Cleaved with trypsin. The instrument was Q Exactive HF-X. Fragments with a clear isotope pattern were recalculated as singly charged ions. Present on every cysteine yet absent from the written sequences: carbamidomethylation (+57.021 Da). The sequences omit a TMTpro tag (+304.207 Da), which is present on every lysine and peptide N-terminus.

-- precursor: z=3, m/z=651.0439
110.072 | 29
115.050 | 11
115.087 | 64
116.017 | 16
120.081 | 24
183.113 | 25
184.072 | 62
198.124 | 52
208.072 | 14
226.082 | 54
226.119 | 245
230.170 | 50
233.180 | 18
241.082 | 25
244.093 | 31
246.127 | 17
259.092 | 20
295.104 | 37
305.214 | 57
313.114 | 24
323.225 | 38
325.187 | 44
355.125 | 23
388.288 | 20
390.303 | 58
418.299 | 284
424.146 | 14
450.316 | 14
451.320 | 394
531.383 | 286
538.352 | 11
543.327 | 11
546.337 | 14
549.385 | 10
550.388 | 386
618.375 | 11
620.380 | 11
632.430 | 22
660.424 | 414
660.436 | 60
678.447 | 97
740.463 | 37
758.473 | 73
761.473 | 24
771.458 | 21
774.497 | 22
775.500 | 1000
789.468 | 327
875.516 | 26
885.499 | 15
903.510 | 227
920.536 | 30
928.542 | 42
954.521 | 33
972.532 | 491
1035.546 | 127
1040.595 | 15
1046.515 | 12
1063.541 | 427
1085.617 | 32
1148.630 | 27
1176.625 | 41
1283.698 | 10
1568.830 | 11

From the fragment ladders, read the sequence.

The 3+ precursor at m/z 651.0439 corresponds to a neutral mass of 1950.110 Da.

y ions, from the C-terminus, starting at water plus a proton (19.018):
y1 451.320: +432.302 = K(+304.21)
y2 550.388: +99.068 = V
y3 678.447: +128.059 = Q
y4 775.500: +97.053 = P
Subtract the last y ion from the whole peptide (MH+): 1175.62 = a stretch that the mass alone does not identify

b ladder, starting at 1.007 for a proton, read from the N-terminus:
b1 418.299: +417.292 = L/I with the terminal +304.21
b2 531.383: +113.084 = L/I
b3 660.424: +129.041 = E
b4 789.468: +129.044 = E
b5 903.510: +114.042 = N
b6 1063.541: +160.031 = C(+57.02)
b7 1176.625: +113.084 = L/I

With a calculated mass of 1950.111 Da, ILEENCIPQVK is the matched peptide. The ladders do not distinguish L from I.

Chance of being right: 99%
Annotation:
* 198.124 = int(PQ-CO)
* 226.082 = int(EN-H2O)
* 226.119 = int(PQ)
* 241.082 = int(EE-H2O)
* 244.093 = int(EN)
* 259.092 = int(EE)
* 305.214 = tag ion
* 325.187 = int(PQV)
* 390.303 = a1
* 418.299 = b1
* 451.320 = y1
* 531.383 = b2
* 550.388 = y2
* 632.430 = a3
* 660.424 = b3
* 660.436 = y3-H2O
* 678.447 = y3
* 758.473 = y4-NH3
* 761.473 = a4
* 771.458 = b4-H2O
* 775.500 = y4
* 789.468 = b4
* 875.516 = a5
* 885.499 = b5-H2O
* 903.510 = b5
* 1035.546 = a6
* 1046.515 = b6-NH3
* 1063.541 = b6
* 1148.630 = a7
* 1176.625 = b7